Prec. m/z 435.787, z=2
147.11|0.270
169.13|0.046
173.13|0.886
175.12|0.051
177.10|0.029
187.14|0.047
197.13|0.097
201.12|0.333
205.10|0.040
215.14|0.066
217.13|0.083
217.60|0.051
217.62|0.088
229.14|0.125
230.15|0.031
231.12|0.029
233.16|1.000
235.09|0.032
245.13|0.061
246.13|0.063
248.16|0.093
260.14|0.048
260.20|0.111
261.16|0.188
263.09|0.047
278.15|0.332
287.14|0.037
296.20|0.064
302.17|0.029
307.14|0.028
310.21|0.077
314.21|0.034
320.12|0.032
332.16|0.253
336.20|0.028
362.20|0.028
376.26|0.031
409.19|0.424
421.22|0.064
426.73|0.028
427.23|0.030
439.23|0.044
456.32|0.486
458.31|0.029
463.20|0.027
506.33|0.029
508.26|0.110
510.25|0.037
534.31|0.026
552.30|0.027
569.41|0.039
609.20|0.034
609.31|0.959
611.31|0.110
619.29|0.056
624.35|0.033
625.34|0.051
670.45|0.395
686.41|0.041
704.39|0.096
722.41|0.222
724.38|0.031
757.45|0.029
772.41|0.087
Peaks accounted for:
147.11 → y1
260.20 → y2
456.32 → y4
670.45 → y6
201.12 → b2
302.17 → b3
376.26 → y7-18(2+)
173.13 → a2
296.20 → int(VTI-18)
310.21 → int(IPV)
314.21 → int(VTI)
Likeliest peptide: TVTIPVLK [strong, 95%]
Modifications: none; Calculated mass: 869.5586 Da; Share of listed intensity explained: 32%; Protein match: tRNA (guanine(37)-N(1))-methyltransferase (TRMT5, Q3MHN8); Location: 91-98; Organism: Bos taurus; Measured neutral mass: 869.559 Da; Residues the ladder does not order: T1-V2, P5-V6

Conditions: The sample was prepared from Bos taurus. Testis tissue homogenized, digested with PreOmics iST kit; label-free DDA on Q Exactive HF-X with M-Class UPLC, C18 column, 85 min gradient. Sample conditions: material: testes parenchyma. The peptides result from digestion with trypsin. Fragmentation = HCD.